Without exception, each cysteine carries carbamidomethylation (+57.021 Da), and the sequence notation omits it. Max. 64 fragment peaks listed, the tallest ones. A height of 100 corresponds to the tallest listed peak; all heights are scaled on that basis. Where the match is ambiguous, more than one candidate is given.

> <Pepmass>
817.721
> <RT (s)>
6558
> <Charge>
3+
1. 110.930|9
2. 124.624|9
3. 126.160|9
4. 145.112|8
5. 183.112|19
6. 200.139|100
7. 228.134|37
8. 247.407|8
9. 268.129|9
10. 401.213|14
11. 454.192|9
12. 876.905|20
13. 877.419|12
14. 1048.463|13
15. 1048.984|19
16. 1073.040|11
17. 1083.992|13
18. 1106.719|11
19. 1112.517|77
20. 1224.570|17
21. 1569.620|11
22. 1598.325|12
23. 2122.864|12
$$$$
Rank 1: NLGADEVLDYHSTDYTQKPER 90%
Formula: C105H159N29O39; Calculated mass: 2450.1350 Da; Matched intensity: 67%; Neutral mass: 2450.141 Da
Peak labels: 200.139 a2, 228.134 b2, 268.129 b3-NH3, 401.213 y3, 454.192 b5-NH3, 876.905 y14^2, 1048.463 y17^2, 1083.992 y18^2, 1112.517 y19^2, 1224.570 y10

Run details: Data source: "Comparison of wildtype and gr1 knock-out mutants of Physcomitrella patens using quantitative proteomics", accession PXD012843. Organism: Physcomitrium patens. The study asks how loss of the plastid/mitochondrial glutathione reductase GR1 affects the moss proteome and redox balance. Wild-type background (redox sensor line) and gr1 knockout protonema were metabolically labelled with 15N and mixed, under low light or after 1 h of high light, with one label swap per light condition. Sample details: material: protonema; treatment: high light; time: 1 h; mixed genotypes: wild type background (plastid roGFP2 sensor line) and gr1 knockout. Proteolysis: trypsin. Instrument: Q Exactive; fragmentation: HCD.